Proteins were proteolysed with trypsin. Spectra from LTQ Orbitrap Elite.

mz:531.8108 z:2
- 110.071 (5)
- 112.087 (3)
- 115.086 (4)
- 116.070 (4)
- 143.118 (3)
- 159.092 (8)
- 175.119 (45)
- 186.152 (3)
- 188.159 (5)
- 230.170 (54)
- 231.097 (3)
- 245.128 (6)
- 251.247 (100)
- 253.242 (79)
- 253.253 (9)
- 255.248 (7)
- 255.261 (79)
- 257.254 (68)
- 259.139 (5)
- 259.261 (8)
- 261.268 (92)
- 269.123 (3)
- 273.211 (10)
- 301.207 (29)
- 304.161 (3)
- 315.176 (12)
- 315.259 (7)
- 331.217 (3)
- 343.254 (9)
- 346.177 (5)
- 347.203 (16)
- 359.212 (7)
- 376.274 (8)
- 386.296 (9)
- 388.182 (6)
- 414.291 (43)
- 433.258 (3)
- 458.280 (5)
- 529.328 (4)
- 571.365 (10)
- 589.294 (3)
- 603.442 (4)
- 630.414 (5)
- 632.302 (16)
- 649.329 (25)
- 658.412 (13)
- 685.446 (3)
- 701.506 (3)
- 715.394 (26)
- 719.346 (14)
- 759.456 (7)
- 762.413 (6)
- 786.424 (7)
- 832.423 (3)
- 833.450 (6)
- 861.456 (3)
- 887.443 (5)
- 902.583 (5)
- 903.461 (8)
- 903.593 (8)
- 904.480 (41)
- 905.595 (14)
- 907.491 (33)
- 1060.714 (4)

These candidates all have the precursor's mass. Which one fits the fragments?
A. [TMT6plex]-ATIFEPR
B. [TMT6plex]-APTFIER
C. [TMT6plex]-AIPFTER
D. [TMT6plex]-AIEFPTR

Answer: C ([TMT6plex]-AIPFTER). Counting the matched b and y ions gives 3 for A, 5 for B, 8 for C and 5 for D.

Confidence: fairly high
Peak assignments: 230.170 tag ion; 175.119 y1; 414.291 b2; 301.207 b1; 649.329 y5; 632.302 y5-NH3; 658.412 b4; 273.211 a1; 386.296 a2; 759.456 b5; 388.182 y3-NH3; 762.413 y6; 630.414 a4; 346.177 int. PFT; 112.087 immonium R-NH3; 304.161 y2